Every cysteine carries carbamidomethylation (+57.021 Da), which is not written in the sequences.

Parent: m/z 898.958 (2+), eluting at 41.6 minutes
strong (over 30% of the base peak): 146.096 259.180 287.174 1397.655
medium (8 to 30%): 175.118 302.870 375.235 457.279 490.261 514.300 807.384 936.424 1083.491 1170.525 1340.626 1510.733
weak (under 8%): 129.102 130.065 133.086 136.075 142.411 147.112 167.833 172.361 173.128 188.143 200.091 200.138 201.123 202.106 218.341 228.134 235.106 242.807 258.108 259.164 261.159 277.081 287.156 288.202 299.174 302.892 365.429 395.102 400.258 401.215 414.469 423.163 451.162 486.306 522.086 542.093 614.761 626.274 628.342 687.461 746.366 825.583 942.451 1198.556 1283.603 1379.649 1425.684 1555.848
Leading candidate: (+26.02)-LFIGGLSFETTDDSLR, 0.85
PTMs: an acetaldehyde adduct on the N-terminus
Theoretical neutral mass: 1795.8992 Da
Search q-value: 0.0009
Measured neutral mass: 1795.901 Da
Ions assigned: 175.118 (y1), 288.202 (y2), 375.235 (y3), 490.261 (y4), 807.384 (y7), 936.424 (y8), 1083.491 (y9), 1170.525 (y10), 1283.603 (y11), 1340.626 (y12), 1397.655 (y13), 1510.733 (y14), 287.174 (b2), 400.258 (b3), 457.279 (b4), 514.300 (b5), 1379.649 (y13-H2O), 259.180 (a2), 486.306 (a5), 173.128 (int(LS-CO)), 201.123 (int(LS)), 228.134 (int(IGG)), 235.106 (int(SF)), 261.159 (int(FI))

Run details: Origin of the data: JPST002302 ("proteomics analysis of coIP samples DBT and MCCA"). Sample: Mus musculus. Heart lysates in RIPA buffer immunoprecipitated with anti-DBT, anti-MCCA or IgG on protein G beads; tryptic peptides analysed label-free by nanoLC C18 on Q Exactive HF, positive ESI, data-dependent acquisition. Experimental condition: genotype: wild type; treatment: anti-MCCA antibody pull-down. Protein digestion was performed with trypsin. The experiment used HCD for fragmentation.